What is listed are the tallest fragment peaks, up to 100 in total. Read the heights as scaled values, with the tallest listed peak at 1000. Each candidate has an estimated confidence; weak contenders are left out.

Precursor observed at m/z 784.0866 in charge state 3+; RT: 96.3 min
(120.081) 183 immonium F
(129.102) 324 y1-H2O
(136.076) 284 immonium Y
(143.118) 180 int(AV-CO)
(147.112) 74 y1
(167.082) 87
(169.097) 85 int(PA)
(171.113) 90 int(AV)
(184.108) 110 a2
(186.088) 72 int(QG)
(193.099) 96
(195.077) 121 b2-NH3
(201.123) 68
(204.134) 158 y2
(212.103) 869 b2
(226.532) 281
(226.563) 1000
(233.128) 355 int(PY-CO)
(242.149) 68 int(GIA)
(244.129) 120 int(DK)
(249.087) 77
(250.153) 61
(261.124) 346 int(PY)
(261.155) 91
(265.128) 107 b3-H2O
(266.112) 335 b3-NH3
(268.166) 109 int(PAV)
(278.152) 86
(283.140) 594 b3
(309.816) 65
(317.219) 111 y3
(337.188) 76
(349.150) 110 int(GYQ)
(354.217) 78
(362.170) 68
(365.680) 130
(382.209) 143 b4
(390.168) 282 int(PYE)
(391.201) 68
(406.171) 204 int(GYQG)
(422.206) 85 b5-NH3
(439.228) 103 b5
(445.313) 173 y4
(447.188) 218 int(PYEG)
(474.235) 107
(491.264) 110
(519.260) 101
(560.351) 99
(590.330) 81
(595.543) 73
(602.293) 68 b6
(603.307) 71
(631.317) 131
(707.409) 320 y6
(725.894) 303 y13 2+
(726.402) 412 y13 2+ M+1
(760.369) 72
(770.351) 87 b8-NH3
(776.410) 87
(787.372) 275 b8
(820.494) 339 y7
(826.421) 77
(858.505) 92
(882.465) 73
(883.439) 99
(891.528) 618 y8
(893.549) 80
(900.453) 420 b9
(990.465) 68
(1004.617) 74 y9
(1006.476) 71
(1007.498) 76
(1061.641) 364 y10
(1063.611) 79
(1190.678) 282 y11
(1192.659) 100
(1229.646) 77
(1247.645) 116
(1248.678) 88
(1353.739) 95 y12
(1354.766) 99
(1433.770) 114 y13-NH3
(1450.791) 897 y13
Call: NPAVGYQGLPYEGIALFDKLGK
P(correct): 0.99
Modified residues: none; Precursor error: +0.5 ppm; Explained intensity: 71%; Bond coverage: 18 of 21; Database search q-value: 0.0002; Neutral mass: 2349.238 Da

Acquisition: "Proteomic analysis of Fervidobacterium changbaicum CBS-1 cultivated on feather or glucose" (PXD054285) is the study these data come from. Organism of origin: Fervidobacterium changbaicum. Experimental condition: strain: CBS-1; genome: CP026721. The sample was digested using trypsin. Instrument = Orbitrap Exploris 480.